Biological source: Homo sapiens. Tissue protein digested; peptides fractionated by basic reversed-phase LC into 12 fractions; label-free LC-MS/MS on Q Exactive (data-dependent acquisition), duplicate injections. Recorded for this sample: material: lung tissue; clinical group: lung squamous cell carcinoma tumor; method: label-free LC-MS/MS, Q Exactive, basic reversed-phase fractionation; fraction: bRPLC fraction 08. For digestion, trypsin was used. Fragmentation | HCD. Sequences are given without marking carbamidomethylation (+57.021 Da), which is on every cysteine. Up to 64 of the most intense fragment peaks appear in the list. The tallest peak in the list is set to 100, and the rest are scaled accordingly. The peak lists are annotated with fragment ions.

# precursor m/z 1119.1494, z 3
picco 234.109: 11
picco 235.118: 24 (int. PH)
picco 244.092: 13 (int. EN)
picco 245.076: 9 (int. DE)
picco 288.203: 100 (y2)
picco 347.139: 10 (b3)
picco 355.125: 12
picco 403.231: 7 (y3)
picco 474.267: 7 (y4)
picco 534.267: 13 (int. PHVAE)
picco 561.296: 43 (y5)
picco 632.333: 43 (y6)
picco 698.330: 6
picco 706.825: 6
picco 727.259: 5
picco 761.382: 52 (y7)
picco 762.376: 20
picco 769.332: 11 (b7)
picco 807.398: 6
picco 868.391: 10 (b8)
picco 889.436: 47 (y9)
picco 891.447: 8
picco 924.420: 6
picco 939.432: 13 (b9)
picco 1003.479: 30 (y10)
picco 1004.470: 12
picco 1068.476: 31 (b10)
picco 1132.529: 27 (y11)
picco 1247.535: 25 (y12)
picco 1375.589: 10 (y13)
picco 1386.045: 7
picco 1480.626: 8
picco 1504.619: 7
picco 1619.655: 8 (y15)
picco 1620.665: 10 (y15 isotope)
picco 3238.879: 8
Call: (carb)-TAMSTPHVAEPAENEQDEQDENGAEASADLR
Match confidence: 99%
Mods: carbamylation on the N-terminus
Calculated mass: 3354.4178 Da
Precursor mass error: +2.5 ppm
Bond coverage: 17 of 30
Protein: Moesin (MSN, P26038)
Residues: 465-495
Neutral mass: 3354.426 Da
Order not shown by the fragments: T1-M3, S4-H7, P11-Q16, D17-E18, G23-A24, L30-R31